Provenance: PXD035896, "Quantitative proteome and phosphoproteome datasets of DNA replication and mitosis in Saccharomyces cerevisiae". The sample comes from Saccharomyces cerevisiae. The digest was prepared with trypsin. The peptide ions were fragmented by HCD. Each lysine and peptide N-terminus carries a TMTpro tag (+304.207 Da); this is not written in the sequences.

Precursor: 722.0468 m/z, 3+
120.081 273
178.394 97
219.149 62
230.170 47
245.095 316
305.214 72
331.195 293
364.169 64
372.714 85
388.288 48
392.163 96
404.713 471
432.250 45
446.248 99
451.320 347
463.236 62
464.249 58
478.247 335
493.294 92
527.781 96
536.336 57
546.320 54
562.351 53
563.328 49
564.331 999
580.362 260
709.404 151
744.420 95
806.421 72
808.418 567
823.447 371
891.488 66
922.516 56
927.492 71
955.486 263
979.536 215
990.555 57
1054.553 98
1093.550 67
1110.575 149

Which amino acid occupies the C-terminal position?
K, lysine.

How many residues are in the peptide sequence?
14 residues long.

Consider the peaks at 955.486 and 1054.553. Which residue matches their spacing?
gap=99.067; residue=valine (V); residue mass=99.068

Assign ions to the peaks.
y1 = 451.320, y2 = 580.362, y3 = 709.404, y4 = 823.447, y5 = 922.516, y6 = 979.536, y7 = 1110.575, b2 = 493.294, b3 = 564.331, b5 = 808.418, b6 = 955.486, b7 = 1054.553, y2-18 = 562.351, y4-17 = 806.421, y7-17 = 1093.550, b3-18 = 546.320, b5-64 = 744.420, b6-64 = 891.488, b7-64 = 990.555, a3 = 536.336, a6 = 927.492, int(PM(+15.99)) = 245.095, int(PM(+15.99)F) = 392.163, imm. F = 120.081, tag ion = 305.214

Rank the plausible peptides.
STAPM(+15.99)FVMGVNEEK
Est. probability: 99%